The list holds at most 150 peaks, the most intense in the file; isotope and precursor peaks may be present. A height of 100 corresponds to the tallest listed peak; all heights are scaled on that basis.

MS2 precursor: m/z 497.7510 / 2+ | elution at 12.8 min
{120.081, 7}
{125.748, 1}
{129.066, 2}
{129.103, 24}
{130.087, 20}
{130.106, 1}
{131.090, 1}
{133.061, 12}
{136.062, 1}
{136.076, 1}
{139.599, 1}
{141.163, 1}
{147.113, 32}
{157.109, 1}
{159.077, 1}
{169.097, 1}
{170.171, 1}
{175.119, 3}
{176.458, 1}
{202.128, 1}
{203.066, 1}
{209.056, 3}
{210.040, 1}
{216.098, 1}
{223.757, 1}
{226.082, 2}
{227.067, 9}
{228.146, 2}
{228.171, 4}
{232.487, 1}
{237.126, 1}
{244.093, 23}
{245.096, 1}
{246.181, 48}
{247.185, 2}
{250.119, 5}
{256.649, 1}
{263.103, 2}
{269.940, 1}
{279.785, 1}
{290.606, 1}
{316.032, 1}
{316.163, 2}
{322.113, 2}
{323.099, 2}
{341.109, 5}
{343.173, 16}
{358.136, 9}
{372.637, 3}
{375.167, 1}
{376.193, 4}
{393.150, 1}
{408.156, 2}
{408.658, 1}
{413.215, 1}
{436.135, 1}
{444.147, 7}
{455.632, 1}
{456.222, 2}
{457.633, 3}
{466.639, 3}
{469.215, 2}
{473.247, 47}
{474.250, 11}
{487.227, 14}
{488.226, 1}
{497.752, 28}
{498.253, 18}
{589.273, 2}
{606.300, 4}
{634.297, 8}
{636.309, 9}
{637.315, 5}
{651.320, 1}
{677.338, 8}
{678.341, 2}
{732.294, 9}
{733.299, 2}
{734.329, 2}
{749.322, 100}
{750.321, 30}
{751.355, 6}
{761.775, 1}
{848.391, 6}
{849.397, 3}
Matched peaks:
120.081 immonium F
129.103 y1-H2O
130.087 y1-NH3
130.106 y1-H2O isotope
131.090 y1-NH3 isotope
147.113 y1
228.146 b2
228.171 y2-H2O
244.093 internal ADG
245.096 internal ADG isotope
246.181 y2
247.185 y2 isotope
263.103 internal FD
343.173 b3
375.167 b7^2+
469.215 b5-H2O
487.227 b5
488.226 b5 isotope
497.752 parent^2+
498.253 parent^2+ isotope
606.300 a6
634.297 b6
732.294 b7-NH3
733.299 b7-NH3 isotope
749.322 b7
750.321 b7 isotope
848.391 b8
849.397 b8 isotope
ID: RADGSFDVK 99%
Theoretical neutral mass: 993.4880 Da | Precursor mass error: -0.5 ppm | From protein: Maltodextrin-binding protein (THSYN_00300, A0A2K8U1U8) | Precursor neutral mass: 993.487 Da | Stretches of unproven order: R1-A2, G4-S5

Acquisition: Organism: Candidatus Thiodictyon syntrophicum str. Cad16. Sample conditions: strain: Cad16T; genome: GCA_002813775.1; material: cells from in situ dialysis bag culture; medium: autotrophic Pfennig's medium II; setting: Lake Cadagno chemocline, in situ. The sample was digested using trypsin. Instrument = Q Exactive; fragmentation = HCD.